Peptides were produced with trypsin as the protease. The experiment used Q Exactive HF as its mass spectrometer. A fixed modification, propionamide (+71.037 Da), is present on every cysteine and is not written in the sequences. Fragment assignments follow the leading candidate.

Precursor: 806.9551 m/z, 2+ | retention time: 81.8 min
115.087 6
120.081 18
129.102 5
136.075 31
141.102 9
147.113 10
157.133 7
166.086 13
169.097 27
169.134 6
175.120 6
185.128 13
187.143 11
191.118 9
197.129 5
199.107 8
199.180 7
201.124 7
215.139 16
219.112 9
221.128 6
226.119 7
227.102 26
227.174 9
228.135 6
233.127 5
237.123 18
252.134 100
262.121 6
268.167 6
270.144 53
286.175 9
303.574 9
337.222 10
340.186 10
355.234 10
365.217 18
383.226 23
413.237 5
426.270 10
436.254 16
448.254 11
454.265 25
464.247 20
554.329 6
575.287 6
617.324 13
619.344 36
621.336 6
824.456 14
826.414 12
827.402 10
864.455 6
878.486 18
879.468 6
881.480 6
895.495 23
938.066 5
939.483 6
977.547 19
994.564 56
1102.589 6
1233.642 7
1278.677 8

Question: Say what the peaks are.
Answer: [(166.09, "y1 +F"), (237.12, "y2 +A"), (619.34, "y6"), (227.17, "b2 +LL"), (426.27, "b4 +AQ"), (554.33, "b5 +Q"), (824.46, "b8 +GNV"), (895.50, "b9 +A"), (994.56, "b10 +V"), (219.11, "y2-18"), (977.55, "b10-17"), (199.18, "a2"), (252.13, "int. PAT-18"), (268.17, "int. AVP"), (270.14, "int. PAT"), (286.18, "int. ATL"), (383.23, "int. PATL"), (454.27, "int. PATLA"), (120.08, "imm. F")]

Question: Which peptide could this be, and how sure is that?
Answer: LLAQQGNVAVPATLAF
Conf.: high

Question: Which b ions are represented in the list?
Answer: b2, b4, b5, b8, b9 and b10.

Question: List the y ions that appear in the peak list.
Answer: y1, y2 and y6.